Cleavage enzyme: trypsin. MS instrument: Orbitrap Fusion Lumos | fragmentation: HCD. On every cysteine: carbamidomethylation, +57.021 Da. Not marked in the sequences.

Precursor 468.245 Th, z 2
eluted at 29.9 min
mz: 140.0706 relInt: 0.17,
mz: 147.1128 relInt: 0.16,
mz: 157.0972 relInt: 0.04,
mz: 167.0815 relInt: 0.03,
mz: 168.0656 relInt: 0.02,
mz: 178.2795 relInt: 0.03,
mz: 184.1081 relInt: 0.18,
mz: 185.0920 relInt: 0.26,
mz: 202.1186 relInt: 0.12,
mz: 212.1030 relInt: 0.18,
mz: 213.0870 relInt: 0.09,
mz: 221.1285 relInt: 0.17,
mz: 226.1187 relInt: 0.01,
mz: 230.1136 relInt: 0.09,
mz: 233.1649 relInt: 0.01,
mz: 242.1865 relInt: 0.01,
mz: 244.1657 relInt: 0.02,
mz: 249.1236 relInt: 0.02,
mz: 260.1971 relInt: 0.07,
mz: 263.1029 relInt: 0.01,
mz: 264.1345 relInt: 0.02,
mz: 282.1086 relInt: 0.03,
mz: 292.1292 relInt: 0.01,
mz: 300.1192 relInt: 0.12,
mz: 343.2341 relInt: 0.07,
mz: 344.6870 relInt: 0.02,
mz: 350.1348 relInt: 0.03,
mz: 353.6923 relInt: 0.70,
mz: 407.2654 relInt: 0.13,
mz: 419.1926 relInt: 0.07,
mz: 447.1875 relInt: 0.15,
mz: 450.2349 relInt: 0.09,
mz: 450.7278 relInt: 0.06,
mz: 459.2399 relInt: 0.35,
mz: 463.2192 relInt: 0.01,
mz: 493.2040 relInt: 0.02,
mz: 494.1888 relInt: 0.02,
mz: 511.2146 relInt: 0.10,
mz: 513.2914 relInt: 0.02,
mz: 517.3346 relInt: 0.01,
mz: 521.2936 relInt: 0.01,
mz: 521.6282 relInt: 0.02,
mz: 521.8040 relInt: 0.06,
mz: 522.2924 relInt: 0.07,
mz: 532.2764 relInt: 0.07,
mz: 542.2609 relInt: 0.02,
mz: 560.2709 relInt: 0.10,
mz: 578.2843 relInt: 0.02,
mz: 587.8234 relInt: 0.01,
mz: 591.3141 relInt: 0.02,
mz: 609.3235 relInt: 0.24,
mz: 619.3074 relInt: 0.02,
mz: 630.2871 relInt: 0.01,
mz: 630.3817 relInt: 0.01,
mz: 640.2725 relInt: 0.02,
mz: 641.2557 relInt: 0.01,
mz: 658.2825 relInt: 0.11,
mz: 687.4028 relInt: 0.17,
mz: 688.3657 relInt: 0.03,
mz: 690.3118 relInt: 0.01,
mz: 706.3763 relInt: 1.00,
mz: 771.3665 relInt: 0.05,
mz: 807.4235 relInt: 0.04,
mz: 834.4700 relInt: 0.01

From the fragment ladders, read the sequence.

Neutral precursor mass: 934.475 Da, from m/z 468.245 at charge 2+.

Here is the y series, read from the C-terminus and starting from water plus a proton (19.018):
y1 147.1128: +128.0950 = K
y2 260.1971: +113.0843 = L/I
y3 407.2654: +147.0683 = F
y4 522.2924: +115.0270 = D
y5 609.3235: +87.0311 = S
y6 706.3763: +97.0528 = P
y7 807.4235: +101.0472 = T
How far from the last y ion to MH+? 128.06 = Q

Record: peptide QTPSDFLK, matched; mass 934.476 Da, calculated. The mass differences alone cannot distinguish L from I.

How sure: very high
Identified fragments:
| m/z | ion |
|---|---|
| 147.1128 | y1 |
| 157.0972 | int(PS-CO) |
| 167.0815 | int(PS-H2O) |
| 185.0920 | int(PS) |
| 202.1186 | a2 |
| 212.1030 | b2-H2O |
| 213.0870 | b2-NH3 |
| 230.1136 | b2 |
| 242.1865 | y2-H2O |
| 260.1971 | y2 |
| 263.1029 | int(DF) |
| 282.1086 | int(PSD-H2O) |
| 300.1192 | int(PSD) |
| 344.6870 | y6-H2O++ |
| 350.1348 | int(SDF) |
| 353.6923 | y6++ |
| 407.2654 | y3 |
| 447.1875 | int(PSDF) |
| 459.2399 | p-H2O++ |
| 463.2192 | int(SDFL) |
| 511.2146 | b5-H2O |
| 522.2924 | y4 |
| 560.2709 | int(PSDFL) |
| 591.3141 | y5-H2O |
| 609.3235 | y5 |
| 658.2825 | b6-H2O |
| 688.3657 | y6-H2O |
| 706.3763 | y6 |
| 771.3665 | b7-H2O |
| 807.4235 | y7 |
Looks chimeric with: TFGSSLPVK, charge 2, m/z 468.26; its peaks: b2 249.1236, y3 343.2341, y6 630.3817, y7 687.4028, y8 834.4700